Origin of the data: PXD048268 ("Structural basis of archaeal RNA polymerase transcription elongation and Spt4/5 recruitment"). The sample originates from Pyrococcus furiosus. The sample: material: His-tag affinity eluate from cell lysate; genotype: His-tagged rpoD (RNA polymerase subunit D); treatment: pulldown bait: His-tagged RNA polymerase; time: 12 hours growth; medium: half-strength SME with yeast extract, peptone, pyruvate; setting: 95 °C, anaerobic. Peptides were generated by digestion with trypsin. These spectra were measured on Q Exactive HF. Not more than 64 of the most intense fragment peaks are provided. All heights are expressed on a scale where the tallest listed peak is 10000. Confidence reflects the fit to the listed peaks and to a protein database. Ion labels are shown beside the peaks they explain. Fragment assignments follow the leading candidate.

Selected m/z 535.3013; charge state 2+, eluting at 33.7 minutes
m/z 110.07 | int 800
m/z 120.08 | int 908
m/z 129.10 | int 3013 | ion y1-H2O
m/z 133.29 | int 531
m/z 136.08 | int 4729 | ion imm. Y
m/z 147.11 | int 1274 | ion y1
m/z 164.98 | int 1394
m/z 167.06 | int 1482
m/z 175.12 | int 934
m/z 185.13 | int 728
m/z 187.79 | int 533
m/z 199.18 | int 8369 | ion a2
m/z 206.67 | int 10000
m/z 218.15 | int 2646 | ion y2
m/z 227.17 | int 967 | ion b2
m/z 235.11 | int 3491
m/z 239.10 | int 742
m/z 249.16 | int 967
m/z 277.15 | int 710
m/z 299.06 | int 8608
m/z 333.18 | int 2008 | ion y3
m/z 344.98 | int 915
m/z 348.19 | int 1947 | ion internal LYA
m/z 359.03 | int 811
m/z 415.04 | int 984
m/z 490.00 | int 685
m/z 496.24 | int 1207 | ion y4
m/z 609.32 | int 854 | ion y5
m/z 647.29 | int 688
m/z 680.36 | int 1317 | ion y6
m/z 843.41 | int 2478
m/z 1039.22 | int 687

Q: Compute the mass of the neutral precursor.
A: 1068.588 Da. Working: subtract the proton mass 1.00728 from the m/z, then multiply by 2.

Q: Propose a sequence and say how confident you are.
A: ILYALYDAK
Probability: 99%
Other possibilities: nothing close

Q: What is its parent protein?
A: Transcription factor E (tfe, Q8U3H5), residues 54 to 62.

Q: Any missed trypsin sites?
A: Count: 0.